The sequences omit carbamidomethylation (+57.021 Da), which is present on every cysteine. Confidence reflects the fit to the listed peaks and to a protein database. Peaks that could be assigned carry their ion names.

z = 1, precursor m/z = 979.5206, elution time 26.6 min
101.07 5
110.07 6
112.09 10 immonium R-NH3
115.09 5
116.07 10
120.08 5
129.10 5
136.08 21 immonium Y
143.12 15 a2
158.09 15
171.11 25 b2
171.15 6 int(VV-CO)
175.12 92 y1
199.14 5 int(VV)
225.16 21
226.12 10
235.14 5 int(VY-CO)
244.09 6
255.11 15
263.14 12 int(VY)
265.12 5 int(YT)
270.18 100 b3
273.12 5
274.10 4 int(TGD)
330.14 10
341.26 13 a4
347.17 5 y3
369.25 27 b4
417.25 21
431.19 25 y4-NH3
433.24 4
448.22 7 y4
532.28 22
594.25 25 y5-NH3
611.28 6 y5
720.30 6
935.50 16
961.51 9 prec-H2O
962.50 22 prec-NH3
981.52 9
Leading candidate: GIVVYTGDR
Estimated confidence: very strong, 99%
Chemical formula: C43H70N12O14; Theoretical neutral mass: 978.5134 Da; Precursor error: -0.1 ppm; Intensity explained: 69%; Backbone bonds with an ion: 6 of 8; Protein's organism: Mus musculus; Order not shown by the fragments: G1-I2, G7-D8

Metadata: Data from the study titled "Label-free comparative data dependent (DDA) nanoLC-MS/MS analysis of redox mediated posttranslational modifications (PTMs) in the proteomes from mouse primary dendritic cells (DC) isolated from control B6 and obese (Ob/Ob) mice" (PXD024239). The origin of the sample is Mus musculus. Digestion enzyme: trypsin. Run on Q Exactive HF.